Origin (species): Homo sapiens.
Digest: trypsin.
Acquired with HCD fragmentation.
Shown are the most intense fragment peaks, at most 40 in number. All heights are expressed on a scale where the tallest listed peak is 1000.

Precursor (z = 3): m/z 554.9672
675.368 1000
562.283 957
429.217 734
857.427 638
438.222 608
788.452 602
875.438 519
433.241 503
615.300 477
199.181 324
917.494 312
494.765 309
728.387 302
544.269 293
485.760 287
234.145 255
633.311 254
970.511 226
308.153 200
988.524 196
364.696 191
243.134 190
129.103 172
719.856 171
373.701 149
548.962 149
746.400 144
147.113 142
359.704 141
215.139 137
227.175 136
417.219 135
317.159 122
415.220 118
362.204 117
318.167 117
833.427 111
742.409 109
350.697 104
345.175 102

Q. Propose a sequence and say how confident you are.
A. (ac)-HRPEALELLEAQSK
How sure: very strong, 99%

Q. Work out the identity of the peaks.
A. y1-H2O = 129.103, y1 = 147.113, internal LL-CO = 199.181, internal LE-CO = 215.139, internal LL = 227.175, y2 = 234.145, internal LE = 243.134, b5-H2O 2+ = 308.153, b5 2+ = 317.159, b2-H2O = 318.167, y3-NH3 = 345.175, y3 = 362.204, b6-H2O 2+ = 364.696, b6 2+ = 373.701, b3-H2O = 415.220, b7-H2O 2+ = 429.217, y4 = 433.241, b7 2+ = 438.222, b8-H2O 2+ = 485.760, b8 2+ = 494.765, b4-H2O = 544.269, p-H2O 3+ = 548.962, b5-H2O = 615.300, b5 = 633.311, y6 = 675.368, b6-H2O = 728.387, y13 2+ = 742.409, b6 = 746.400, y7 = 788.452, b7-H2O = 857.427, b7 = 875.438, y8 = 917.494, b8-H2O = 970.511, b8 = 988.524

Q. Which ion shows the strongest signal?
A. The ion observed at m/z 675.368 is y6. It represents the last 6 residues (LEAQSK), charge 1+.

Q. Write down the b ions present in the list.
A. b5, b6, b7 and b8.